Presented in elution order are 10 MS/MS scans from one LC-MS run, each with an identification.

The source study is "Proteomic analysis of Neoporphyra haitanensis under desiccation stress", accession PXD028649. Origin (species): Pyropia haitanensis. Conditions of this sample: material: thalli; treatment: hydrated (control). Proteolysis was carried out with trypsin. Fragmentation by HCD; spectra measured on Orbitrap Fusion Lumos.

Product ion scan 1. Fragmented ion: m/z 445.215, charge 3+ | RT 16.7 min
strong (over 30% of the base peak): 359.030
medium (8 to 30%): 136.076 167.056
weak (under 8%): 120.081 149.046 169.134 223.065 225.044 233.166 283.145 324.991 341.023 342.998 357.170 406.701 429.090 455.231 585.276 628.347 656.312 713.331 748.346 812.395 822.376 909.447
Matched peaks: 585.276 y5, 656.312 y6 +A, 713.331 y7 +G, 357.170 y7++, 812.395 y8 +V, 406.701 y8++, 909.447 y9 +P, 455.231 y9++, 283.145 a2, 120.081 F immonium, 136.076 Y immonium
What it could be: {"YFNPVGAHESGR": "90%"}
Observed mass: 1332.623 Da

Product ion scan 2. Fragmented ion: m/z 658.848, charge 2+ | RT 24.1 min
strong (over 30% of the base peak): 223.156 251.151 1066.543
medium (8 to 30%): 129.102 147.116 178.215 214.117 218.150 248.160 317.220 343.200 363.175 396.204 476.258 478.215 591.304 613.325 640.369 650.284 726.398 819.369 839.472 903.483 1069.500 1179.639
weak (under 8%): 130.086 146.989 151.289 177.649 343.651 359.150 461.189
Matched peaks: 248.160 y2 +TK, 478.215 y4 +DD, 591.304 y5 +I, 903.483 y8 +AQI, 1066.543 y9 +Y, 1179.639 y10 +I, 251.151 b2 +HI, 726.398 b6, 839.472 b7 +I, 129.102 y1-H2O, 130.086 y1-NH3, 461.189 y4-NH3, 396.204 b3-H2O, 223.156 a2
What it could be: {"HIYAQIIDDTK": "99%"}
Observed mass: 1315.681 Da

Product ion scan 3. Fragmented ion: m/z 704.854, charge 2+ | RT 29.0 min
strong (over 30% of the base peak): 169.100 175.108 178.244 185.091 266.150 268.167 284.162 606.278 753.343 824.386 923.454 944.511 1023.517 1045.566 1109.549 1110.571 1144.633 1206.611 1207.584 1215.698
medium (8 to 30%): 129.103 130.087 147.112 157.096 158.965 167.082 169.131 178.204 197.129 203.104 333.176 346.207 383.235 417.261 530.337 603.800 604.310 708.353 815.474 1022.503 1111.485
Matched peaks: 147.112 y1 +K, 333.176 y3 +GE, 606.278 y6 +SAD, 753.343 y7 +F, 824.386 y8 +A, 923.454 y9 +V, 1022.503 y10 +V, 1109.549 y11 +S, 1206.611 y12 +P, 603.800 y12++, 203.104 b2 +TT, 129.103 y1-H2O, 130.087 y1-NH3, 185.091 b2-H2O, 175.108 a2, 266.150 int. PSV-H2O, 284.162 int. PSV
What it could be: {"TTPSVVAFSADGEK": "99%"}
Observed mass: 1407.693 Da

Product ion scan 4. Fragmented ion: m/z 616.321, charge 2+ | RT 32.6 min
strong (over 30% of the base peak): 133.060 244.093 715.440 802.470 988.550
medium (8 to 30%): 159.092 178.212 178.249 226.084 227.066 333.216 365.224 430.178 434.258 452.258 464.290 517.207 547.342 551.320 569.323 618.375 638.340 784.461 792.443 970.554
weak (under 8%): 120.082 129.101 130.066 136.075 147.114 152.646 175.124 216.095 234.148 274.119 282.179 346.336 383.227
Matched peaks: 147.114 y1 +K, 234.148 y2 +S, 333.216 y3 +V, 434.258 y4 +T, 547.342 y5 +L, 618.375 y6 +A, 715.440 y7 +P, 802.470 y8 +S, 988.550 y9 +W, 244.093 b2 +DQ, 430.178 b3 +W, 517.207 b4 +S, 129.101 y1-H2O, 784.461 y8-H2O, 970.554 y9-H2O, 226.084 b2-H2O, 227.066 b2-NH3, 216.095 a2, 274.119 int. WS, 159.092 W immonium
What it could be: {"DQWSPALTVSK": "99%"}
Observed mass: 1230.627 Da

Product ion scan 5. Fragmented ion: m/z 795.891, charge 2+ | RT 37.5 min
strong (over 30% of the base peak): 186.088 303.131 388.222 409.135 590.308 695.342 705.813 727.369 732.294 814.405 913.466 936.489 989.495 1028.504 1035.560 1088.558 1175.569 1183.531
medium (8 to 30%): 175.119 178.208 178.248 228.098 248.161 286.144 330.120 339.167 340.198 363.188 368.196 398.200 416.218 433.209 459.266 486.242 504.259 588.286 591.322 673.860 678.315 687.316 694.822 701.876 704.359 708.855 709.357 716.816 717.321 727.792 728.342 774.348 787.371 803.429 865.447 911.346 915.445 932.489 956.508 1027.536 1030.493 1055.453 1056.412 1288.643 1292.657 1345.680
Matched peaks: 175.119 y1 +R, 459.266 y4 +GQV, 590.308 y5 +M, 727.369 y6 +H, 814.405 y7 +S, 913.466 y8 +V, 1028.504 y9 +D, 1175.569 y10 +F, 588.286 y10++, 1288.643 y11 +L, 1345.680 y12 +G, 708.855 y13++ +A, 303.131 b4, 416.218 b5 +L, 678.315 b7 +FD, 228.098 b3-H2O, 398.200 b5-H2O, 388.222 a5, 787.371 parent-NH3++, 433.209 int. GLFD, 709.357 y13++ iso1
What it could be: {"SSAGLFDVSHMGQVR": "99%"}
Observed mass: 1589.767 Da

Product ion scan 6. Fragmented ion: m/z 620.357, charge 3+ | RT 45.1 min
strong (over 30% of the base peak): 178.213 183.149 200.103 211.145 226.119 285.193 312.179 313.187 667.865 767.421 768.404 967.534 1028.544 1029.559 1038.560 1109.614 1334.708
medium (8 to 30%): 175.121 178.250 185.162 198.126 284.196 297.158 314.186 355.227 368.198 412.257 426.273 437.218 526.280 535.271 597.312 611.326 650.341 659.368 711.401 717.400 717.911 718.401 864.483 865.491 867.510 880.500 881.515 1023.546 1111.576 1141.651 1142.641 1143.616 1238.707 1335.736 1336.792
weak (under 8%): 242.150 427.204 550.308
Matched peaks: 175.121 y1 +R, 312.179 y2 +H, 427.204 y3 +D, 526.280 y4 +V, 597.312 y5 +A, 767.421 y7 +GI, 880.500 y8 +I, 967.534 y9 +S, 1038.560 y10 +A, 1109.614 y11 +A, 1334.708 y13 +PQ, 667.865 y13++, 717.400 y14++ +V, 200.103 b3 +AAG, 313.187 b4 +I, 426.273 b5 +L, 285.193 a4, 198.126 int. PQ-CO, 226.119 int. PQ, 242.150 int. AGI, 284.196 int. GIL, 297.158 int. PQA
What it could be: {"AAGILVPQAASIGIAVDHR": "99%"}
Observed mass: 1858.049 Da

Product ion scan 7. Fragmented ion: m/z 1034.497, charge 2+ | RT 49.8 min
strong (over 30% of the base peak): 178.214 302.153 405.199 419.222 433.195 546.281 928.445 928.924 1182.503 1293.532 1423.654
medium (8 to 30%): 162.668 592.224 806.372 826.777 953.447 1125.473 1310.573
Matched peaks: 419.222 y5, 806.372 y9, 953.447 y10 +F, 1125.473 y12 +GD, 1182.503 y13 +G, 1310.573 y14 +Q, 1423.654 y15 +L, 1293.532 y14-NH3, 302.153 int. PGF, 433.195 int. PGFM, 546.281 int. PGFML
What it could be: {"VIPGFMLQGGDFTNGDGTGGK": "90%"}
Observed mass: 2066.979 Da

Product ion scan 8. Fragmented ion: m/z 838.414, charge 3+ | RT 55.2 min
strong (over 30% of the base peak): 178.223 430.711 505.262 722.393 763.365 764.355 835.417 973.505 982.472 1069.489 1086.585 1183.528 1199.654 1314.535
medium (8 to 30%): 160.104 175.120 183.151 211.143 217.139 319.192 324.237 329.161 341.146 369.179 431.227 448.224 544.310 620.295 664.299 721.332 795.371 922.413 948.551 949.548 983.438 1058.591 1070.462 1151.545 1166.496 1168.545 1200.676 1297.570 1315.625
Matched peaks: 319.192 y3 +TAK, 160.104 y3++, 505.262 y5 +GE, 620.295 y6 +D, 721.332 y7 +T, 1069.489 y10 +SFN, 1183.528 y11 +N, 664.299 b6, 763.365 b7 +V, 430.711 b8++ +P, 973.505 b9 +L, 1086.585 b10 +L, 1199.654 b11 +L, 1166.496 y11-NH3, 1058.591 a10, 183.151 int. PL-CO, 211.143 int. PL
What it could be: {"KYEGADVPLLLMNSFNTDGETAK": "98%"}
Observed mass: 2512.220 Da

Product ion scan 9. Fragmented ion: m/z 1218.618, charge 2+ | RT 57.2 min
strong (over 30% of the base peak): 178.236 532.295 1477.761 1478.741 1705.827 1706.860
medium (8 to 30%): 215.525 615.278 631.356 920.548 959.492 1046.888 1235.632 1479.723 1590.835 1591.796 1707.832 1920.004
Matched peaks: 532.295 y4, 631.356 y5 +V, 1477.761 y12, 1590.835 y13 +I, 1705.827 y14 +D, 959.492 b9, 615.278 b6-NH3
What it could be: {"FEGALNVDINEFQTNLVPYPR": "90%"}
Observed mass: 2435.221 Da

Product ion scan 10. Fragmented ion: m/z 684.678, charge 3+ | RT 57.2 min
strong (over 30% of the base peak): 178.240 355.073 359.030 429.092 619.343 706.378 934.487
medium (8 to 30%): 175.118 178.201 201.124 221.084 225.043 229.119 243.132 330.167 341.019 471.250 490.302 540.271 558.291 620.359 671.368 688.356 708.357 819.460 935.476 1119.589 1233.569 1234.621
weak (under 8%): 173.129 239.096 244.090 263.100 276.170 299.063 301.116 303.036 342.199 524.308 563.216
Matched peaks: 175.118 y1 +R, 276.170 y2 +T, 490.302 y4 +TL, 619.343 y5 +E, 706.378 y6 +S, 819.460 y7 +L, 934.487 y8 +D, 229.119 b2 +VE, 342.199 b3 +I, 471.250 b4 +E, 671.368 b6 +SL, 1233.569 b11, 688.356 y6-H2O, 540.271 b5-H2O, 201.124 a2, 301.116 int. DGQ, 330.167 int. IES
What it could be: {"VEIESLFDGQDLSETLTR": "99%"}
Observed mass: 2051.012 Da